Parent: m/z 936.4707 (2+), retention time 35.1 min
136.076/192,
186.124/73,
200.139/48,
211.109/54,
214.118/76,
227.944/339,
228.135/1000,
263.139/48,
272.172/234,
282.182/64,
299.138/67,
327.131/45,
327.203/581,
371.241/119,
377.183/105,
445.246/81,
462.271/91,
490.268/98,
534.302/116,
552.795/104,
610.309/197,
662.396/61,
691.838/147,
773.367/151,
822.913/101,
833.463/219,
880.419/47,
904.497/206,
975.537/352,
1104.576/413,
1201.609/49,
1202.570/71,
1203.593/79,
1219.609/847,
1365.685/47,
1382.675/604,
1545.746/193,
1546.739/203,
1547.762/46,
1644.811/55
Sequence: INVYYN[+0.9840]EAAGNKYVPR
Probability: 0.99
Modifications: deamidation on N6
Chemical formula: C85H126N22O26
Theoretical neutral mass: 1870.9214 Da
Bond coverage: 12 of 15
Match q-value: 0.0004
Residues whose order the peaks leave open: I1-N2, G10-N11, P15-R16
Fragment ions:
- 136.076: immonium Y
- 186.124: internal NV-CO
- 200.139: a2
- 211.109: b2-NH3
- 214.118: internal NV
- 228.135: b2
- 263.139: internal VY
- 272.172: y2
- 327.203: b3
- 371.241: y3
- 377.183: internal NVY
- 462.271: a4
- 490.268: b4
- 534.302: y4
- 552.795: y10(2+)
- 610.309: y11(2+)
- 662.396: y5
- 691.838: y12(2+)
- 773.367: y13(2+)
- 822.913: y14(2+)
- 833.463: y7
- 904.497: y8
- 975.537: y9
- 1104.576: y10
- 1201.609: y11-H2O
- 1202.570: y11-NH3
- 1219.609: y11
- 1382.675: y12
- 1545.746: y13
- 1546.739: y13 iso1
- 1644.811: y14

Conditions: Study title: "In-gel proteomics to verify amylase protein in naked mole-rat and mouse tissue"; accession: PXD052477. The study's record names Mus musculus and Heterocephalus glaber. Tissue homogenized in RIPA, SDS-PAGE, gel bands (22-65 kDa) excised, reduced, alkylated, trypsin digested, StageTip cleanup; nanoLC C18 on Orbitrap Exploris 480 with FAIMS (-40/-60 V), DDA top 12. Proteins were proteolysed with trypsin. Measured on Orbitrap Exploris 480 (HCD).